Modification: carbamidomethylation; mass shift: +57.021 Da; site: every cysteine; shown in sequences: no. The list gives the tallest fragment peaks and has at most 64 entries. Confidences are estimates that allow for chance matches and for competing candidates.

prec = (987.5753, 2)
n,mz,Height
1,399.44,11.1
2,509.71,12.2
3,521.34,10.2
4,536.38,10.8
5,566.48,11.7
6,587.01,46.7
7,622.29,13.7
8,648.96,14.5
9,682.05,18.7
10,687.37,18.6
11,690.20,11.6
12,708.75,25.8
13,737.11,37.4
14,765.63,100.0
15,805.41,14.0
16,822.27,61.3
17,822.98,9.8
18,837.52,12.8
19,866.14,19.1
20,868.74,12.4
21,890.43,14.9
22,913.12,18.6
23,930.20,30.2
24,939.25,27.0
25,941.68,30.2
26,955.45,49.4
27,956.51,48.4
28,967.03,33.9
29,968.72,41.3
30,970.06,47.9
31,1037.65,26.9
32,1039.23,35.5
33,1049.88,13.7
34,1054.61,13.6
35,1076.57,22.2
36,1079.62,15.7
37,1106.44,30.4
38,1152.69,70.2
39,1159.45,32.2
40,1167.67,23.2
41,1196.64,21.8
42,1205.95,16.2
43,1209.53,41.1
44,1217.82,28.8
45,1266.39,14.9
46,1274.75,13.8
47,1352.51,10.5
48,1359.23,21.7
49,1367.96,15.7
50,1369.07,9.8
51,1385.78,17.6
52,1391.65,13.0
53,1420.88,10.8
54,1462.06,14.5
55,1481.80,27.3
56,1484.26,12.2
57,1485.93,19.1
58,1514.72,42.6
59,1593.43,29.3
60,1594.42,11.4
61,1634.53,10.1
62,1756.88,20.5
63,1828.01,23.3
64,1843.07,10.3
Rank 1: [+26.0157]-IAGAGLLFVGGGIGGTILYAK (confidence 0.90)
Calculated mass: 1973.1350 Da
Mass error: +0.5 ppm
Protein match: MICOS complex subunit MIC60 (IMMT, Q16891)
Species: Homo sapiens
Measured neutral mass: 1973.136 Da
Stretches of unproven order: I1-L7, F8-V9, G10-I13, G15-Y19
What each peak is: y7 at 765.63, b13 at 1152.69, y8 at 822.27, b14 at 1209.53, y12 at 1106.44, b20 at 1828.01, b19 at 1756.88, y8-NH3 at 805.41, b7 at 622.29, y14 at 1352.51

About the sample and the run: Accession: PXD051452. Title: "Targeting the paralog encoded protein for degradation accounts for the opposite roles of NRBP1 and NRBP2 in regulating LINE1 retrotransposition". Taxonomy: Homo sapiens. Conditions of this sample: strain: MCF-7; material: cells; extract: immunoprecipitate, in-gel trypsin digest. Digestion of the proteins employed trypsin. MS2 resolution: low (0.5 m/z tolerance).